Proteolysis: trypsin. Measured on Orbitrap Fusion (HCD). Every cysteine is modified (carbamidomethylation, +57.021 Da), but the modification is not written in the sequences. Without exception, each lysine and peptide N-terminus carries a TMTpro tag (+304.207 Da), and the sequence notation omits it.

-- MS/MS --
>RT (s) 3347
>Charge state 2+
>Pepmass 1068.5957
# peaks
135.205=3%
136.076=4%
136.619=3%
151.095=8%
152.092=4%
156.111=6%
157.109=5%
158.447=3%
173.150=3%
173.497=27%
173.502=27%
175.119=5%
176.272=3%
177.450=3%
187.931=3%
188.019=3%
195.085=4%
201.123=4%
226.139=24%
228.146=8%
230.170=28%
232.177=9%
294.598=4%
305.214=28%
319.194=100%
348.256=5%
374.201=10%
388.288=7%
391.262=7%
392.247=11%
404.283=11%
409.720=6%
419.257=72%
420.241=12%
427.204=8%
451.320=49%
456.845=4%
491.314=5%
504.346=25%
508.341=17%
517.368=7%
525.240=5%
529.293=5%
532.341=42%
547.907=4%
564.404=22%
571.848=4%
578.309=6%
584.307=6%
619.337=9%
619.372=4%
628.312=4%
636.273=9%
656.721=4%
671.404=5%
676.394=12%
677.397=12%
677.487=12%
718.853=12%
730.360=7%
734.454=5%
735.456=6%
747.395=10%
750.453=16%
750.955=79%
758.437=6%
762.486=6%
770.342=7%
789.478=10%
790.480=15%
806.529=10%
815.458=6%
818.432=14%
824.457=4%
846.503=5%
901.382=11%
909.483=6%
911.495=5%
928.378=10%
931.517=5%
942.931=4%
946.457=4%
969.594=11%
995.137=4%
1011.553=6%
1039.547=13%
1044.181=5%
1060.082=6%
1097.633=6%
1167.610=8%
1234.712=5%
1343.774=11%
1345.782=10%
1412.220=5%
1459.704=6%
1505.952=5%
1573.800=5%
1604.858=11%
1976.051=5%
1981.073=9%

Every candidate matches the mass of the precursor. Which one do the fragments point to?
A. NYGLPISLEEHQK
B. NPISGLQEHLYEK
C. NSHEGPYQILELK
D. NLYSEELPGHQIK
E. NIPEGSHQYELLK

E, NIPEGSHQYELLK.

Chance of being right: 99%
Ions assigned:
136.08: Imm-Y
305.21: cleaved tag
391.26: a1
419.26: b1
451.32: y1
504.35: a2
532.34: b2
564.40: y2
584.31: b8(2+)
636.27: int PEGSHQ
677.49: y3
730.36: b10(2+)
758.44: b4
806.53: y4
815.46: b5
969.59: y5
1011.55: a7
1039.55: b7
1060.08: p-17(2+)
1167.61: b8
1234.71: y7
1459.70: b10
1604.86: y11